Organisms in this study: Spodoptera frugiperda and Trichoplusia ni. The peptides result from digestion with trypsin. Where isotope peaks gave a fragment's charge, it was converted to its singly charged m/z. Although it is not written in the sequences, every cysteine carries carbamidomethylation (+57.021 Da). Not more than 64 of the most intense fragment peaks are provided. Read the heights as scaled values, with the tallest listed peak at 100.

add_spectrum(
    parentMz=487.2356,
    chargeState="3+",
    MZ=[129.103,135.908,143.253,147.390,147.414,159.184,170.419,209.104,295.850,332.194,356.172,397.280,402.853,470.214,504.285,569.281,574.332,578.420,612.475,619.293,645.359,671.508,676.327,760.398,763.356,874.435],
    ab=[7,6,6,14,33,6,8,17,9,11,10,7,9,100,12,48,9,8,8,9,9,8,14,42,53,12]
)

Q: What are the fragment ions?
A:
mz,ion
332.19,y(3) +ANK
504.29,y(5) +TA
676.33,y(7) +GD
763.36,y(8) +S
209.10,b(2) +HA
356.17,b(3) +F
470.21,b(4) +N
569.28,b(5) +V
129.10,y(1)-H2O

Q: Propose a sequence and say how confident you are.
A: HAFNVQSGDTAANK - 99%